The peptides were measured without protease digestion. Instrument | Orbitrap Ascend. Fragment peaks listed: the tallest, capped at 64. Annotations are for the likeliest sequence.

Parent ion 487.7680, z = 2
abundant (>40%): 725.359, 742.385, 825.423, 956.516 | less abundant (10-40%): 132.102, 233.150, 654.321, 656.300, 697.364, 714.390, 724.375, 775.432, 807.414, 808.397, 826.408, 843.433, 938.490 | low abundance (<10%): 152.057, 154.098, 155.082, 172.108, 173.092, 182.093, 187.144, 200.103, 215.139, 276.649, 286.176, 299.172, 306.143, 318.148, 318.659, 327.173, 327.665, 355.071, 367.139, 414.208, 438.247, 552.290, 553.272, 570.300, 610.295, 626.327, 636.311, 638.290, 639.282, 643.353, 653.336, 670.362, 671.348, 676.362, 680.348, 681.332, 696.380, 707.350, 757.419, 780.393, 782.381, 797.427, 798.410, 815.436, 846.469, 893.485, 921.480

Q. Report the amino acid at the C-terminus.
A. L/I, leucine or isoleucine.

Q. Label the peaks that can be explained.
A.
- 132.102: y1
- 155.082: internal TA-H2O
- 172.108: a2
- 173.092: internal TA
- 182.093: b2-H2O
- 200.103: b2
- 215.139: y2-H2O
- 233.150: y2
- 276.649: b5-H2O^2
- 286.176: y3-H2O
- 299.172: b3
- 327.173: b6-H2O^2
- 327.665: b6-NH3^2
- 438.247: b4-NH3
- 552.290: b5-H2O
- 553.272: b5-NH3
- 570.300: b5
- 643.353: a6
- 653.336: b6-H2O
- 654.321: b6-NH3
- 671.348: b6
- 676.362: y6
- 714.390: a7
- 724.375: b7-H2O
- 725.359: b7-NH3
- 742.385: b7
- 757.419: y7-H2O
- 775.432: y7
- 815.436: a8
- 825.423: b8-H2O
- 826.408: b8-NH3
- 843.433: b8
- 846.469: y8

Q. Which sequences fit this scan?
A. QAVRDTATL (0.99)

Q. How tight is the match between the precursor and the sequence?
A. theoretical_mz=487.7669; error=+2.2 ppm.

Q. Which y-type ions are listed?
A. y1, y2, y6, y7 and y8.

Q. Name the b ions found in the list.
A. b2, b3, b5, b6, b7 and b8.

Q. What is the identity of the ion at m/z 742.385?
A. The ion b7 gives the peak at m/z 742.385; it corresponds to the first 7 residues (QAVRDTA), charge 1+.